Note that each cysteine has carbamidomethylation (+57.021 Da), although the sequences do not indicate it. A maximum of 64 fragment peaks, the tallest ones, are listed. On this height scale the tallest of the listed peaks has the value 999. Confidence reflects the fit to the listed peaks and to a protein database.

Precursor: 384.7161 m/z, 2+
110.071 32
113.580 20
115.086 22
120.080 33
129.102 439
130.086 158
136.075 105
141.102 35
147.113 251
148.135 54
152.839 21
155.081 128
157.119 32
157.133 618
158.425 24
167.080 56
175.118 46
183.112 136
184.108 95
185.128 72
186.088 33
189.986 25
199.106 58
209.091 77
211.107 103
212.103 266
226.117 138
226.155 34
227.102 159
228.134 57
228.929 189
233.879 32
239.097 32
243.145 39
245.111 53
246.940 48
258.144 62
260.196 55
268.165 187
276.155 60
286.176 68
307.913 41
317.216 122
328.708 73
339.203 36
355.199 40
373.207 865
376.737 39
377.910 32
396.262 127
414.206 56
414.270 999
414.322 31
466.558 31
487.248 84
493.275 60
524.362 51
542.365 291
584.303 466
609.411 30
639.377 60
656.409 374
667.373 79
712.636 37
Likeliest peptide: ALPNPEK
Assignment confidence: probable
Other contenders: none close
Calculated monoisotopic mass: 767.4178 Da
Mass error: -0.1 ppm
Intensity explained: 39%
Residues the ladder does not order: A1-L2
Identified fragments: 373.207: y3, 157.133: a2, 584.303: y5, 129.102: y1-H2O, 147.113: y1, 130.086: y1-NH3, 487.248: y4, 185.128: b2, 258.144: y2-H2O, 276.155: y2, 493.275: b5, 355.199: y3-H2O

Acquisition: Enzymatic digestion was performed using trypsin. The instrument in this experiment was Orbitrap Fusion Lumos.